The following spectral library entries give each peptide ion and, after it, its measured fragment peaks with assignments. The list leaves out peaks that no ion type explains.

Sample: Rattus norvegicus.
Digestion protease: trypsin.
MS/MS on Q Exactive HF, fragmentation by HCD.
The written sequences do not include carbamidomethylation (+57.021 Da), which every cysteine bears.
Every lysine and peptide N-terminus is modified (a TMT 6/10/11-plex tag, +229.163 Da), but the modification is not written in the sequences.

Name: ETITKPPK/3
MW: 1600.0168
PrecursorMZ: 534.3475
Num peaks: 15
230.171 100 intact tag
331.220 9 a1
359.213 24 b1
376.277 63 y1
460.260 14 b2
464.323 9 y4++
473.329 20 y2
516.329 51 b5++
564.860 7 b6++
570.382 70 y3
572.397 7 int ITK
573.344 8 b3
621.915 20 y7++
674.396 10 b4
1031.654 7 b5
Match probability: 0.99

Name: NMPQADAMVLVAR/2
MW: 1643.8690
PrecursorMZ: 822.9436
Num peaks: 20
175.119 49 y1
230.171 100 intact tag
316.219 9 a1
344.214 67 b1
447.259 36 a2
475.255 74 b2
700.365 8 b4
759.458 69 y7
814.431 35 precursor-NH3++
874.481 7 y8
886.431 30 b6
945.516 11 y9
957.458 13 b7
1073.561 8 y10
1088.504 16 b8
1170.634 83 y11
1187.580 10 b9
1300.671 9 b10
1301.672 26 y12
1470.753 7 b12
Match probability: 0.99

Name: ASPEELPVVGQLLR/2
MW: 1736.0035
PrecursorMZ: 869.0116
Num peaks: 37
101.072 7 Q immonium
158.093 5 y1-NH3
169.134 7 int PV-CO
175.119 48 y1
183.150 9 int LP-CO
186.088 5 int GQ
197.129 8 int PV
211.145 7 int LP
230.171 72 intact tag
271.178 7 y2-NH3
273.213 42 a1
285.157 6 int VGQ
288.203 5 y2
296.199 7 int PVV
299.172 6 int GQL
301.208 75 b1
360.246 18 a2
384.263 6 y3-NH3
388.240 100 b2
614.336 15 b4
685.437 7 y6
715.386 6 a5
743.376 41 b5
828.463 5 a6
856.463 49 b6
860.009 24 precursor-H2O++
860.499 30 precursor-NH3++
864.524 5 y8-NH3
881.558 50 y8
994.645 19 y9
1052.578 13 b8
1123.688 13 y10
1151.648 14 b9
1208.674 5 b10
1349.783 61 y12
1436.817 35 y13
1449.824 5 b12
Match probability: 0.99

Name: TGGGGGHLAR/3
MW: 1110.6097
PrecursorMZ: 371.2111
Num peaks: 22
110.072 100 H immonium
112.087 5 R-NH3 immonium
158.092 6 y1-NH3
175.119 33 y1
229.130 4 y2-NH3
230.171 9 intact tag
246.156 23 y2
248.655 16 y4++
277.164 3 y5++
305.675 4 y6++
331.219 3 b1
354.188 3 y8-NH3++
359.241 48 y3
377.197 7 b7++
388.240 4 b2
445.263 7 b3
502.285 12 b4
553.321 6 y5
559.301 13 b5
588.333 8 a6
616.327 38 b6
781.404 4 y9
Match probability: 0.99